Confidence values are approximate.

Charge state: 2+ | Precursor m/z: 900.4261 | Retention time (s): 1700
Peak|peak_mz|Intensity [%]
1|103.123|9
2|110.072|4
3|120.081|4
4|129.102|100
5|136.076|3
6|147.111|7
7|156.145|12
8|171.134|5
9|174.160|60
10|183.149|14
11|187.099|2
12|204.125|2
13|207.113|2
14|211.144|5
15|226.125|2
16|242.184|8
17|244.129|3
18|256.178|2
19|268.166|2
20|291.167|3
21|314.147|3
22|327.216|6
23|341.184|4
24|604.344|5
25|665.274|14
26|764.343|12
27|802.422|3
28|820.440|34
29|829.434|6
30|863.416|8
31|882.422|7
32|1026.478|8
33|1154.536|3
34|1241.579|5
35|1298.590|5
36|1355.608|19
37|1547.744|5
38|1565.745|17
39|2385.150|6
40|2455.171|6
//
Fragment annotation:
- y1, 147.11
- y3, 291.17
- y7, 665.27
- y8, 764.34
- y9, 863.42
- y10, 1026.48
- y11, 1154.54
- y13, 1298.59
- y14, 1355.61
- y16, 1565.75
- y1-H2O, 129.10
- y16-H2O, 1547.74
- b3-H2O, 314.15
- a2, 207.11
- VSG internal, 244.13
- PIG internal, 268.17
- imm F, 120.08
- imm Y, 136.08
Best hit: FSPIGGSQYVVSGDDSGK (confident, 99%)
Chemical formula: C78H118N20O29 | Calculated monoisotopic mass: 1798.8374 Da | Precursor mass error: +0.2 ppm | Bonds covered: 10 of 17

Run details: enzyme=trypsin.